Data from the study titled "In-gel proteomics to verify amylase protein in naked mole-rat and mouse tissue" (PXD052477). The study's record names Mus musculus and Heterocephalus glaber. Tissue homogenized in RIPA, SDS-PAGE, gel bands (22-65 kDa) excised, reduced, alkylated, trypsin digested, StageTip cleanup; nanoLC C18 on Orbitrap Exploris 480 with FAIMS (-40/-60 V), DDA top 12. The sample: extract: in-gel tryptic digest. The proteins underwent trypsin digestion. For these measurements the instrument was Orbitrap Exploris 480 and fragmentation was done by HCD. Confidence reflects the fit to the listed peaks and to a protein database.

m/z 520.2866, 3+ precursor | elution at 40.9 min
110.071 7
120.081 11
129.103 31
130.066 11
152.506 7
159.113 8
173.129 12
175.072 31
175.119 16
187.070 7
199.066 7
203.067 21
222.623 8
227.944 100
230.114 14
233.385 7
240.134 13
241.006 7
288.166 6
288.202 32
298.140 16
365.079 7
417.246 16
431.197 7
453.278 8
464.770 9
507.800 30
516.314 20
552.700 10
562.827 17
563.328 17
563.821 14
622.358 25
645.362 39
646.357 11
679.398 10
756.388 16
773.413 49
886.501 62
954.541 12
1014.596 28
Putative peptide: DSLTQKLQEVEIR
ID confidence: 0.99
Monoisotopic mass: 1557.8362 Da
Explained intensity: 57%
Bonds covered: 10 of 12
Peak identities:
a2: 175.072
y1: 175.119
b2: 203.067
int. TQ: 230.114
y2: 288.202
b3-H2O: 298.140
y3: 417.246
y8^2+: 507.800
y4: 516.314
y9-H2O^2+: 562.827
y9-H2O^2+ 13C: 563.328
y10^2+: 622.358
y5: 645.362
y6-NH3: 756.388
y6: 773.413
y7: 886.501
y8: 1014.596